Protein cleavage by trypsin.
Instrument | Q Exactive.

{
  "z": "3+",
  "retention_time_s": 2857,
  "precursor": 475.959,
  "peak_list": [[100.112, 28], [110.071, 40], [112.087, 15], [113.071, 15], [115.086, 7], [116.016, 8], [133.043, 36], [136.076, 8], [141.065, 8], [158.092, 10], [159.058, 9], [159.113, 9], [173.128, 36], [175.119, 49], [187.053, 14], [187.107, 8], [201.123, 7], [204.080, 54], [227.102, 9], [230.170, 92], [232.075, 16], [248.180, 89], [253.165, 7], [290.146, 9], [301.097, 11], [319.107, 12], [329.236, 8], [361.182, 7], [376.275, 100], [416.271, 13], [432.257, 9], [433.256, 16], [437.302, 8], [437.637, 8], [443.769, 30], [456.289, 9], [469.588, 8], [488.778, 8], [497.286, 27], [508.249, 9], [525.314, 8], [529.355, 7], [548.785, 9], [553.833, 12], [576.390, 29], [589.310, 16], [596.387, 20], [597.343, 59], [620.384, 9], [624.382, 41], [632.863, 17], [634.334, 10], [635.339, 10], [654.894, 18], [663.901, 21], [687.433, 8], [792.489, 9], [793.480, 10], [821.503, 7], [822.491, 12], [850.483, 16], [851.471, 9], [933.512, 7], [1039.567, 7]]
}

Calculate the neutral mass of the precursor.
1424.855 Da, calculated as (m/z − 1.00728) × 3.

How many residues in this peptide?
11 residues long.

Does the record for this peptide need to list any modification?
Yes, list a TMT 6/10/11-plex tag on K11.

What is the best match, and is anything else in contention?
  VSIRPAPETVK[+229.1629] 99%

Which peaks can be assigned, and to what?
y1 = 376.275 | whole tag = 230.170 | b6 = 624.382 | y3 = 576.390 | y10++ = 663.901 | a6 = 596.387 | y10-H2O++ = 654.894 | b8 = 850.483 | imm R-NH3 = 112.087 | a2 = 159.113 | b4 = 456.289 | y9++ = 620.384 | b2 = 187.107 | b9-H2O = 933.512

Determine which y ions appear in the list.
y1, y3, y9 and y10.